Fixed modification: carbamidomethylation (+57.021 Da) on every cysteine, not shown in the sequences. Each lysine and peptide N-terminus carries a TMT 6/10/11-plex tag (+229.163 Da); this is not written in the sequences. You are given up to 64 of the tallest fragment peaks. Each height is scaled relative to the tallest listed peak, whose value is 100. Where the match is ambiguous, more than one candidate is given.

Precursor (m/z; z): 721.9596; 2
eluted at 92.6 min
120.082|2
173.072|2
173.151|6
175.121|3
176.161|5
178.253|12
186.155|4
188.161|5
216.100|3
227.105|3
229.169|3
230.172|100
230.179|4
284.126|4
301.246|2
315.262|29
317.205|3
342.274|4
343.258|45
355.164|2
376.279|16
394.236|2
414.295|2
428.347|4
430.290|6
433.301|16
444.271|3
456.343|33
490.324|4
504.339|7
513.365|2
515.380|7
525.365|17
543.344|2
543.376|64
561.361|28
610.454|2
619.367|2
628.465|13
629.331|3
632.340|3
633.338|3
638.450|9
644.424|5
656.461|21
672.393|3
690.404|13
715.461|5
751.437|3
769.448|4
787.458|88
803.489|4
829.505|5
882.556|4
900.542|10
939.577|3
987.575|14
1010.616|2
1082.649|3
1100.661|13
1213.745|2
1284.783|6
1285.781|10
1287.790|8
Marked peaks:
227.105 internal PE
230.172 intact tag
284.126 internal PEG
315.262 a1
343.258 b1
355.164 internal PEGA
376.279 y1
394.236 y6^2
428.347 a2
433.301 y2
456.343 b2
504.339 y3
515.380 a3
525.365 b3-H2O
543.376 b3
561.361 y4
628.465 a4
638.450 b4-H2O
656.461 b4
672.393 y5-H2O
690.404 y5
769.448 y6-H2O
787.458 y6
882.556 b6
900.542 y7
939.577 b7
987.575 y8
1010.616 b8
1082.649 y9-H2O
1100.661 y9
Top candidate: ILSLPEGAGK, probability 99%
Calculated mass: 1441.8910 Da
Mass error: +9.4 ppm
Bonds covered: 9 of 9
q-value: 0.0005
Protein match: Electron transfer flavoprotein alpha/beta-subunit (Dhaf_2775, B8FX80)
Taxon: Desulfitobacterium hafniense
Observed mass: 1441.905 Da

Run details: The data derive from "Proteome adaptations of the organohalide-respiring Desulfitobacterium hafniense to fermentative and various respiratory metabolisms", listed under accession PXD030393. Sample origin: Desulfitobacterium hafniense DCB-2. Recorded for this sample: strain: DCB-2; material: cells; extract: OFF-Gel peptide fraction; fraction: 07. Peptides were produced with trypsin as the protease. Tandem mass spectra were obtained on Orbitrap Fusion Lumos by means of HCD fragmentation.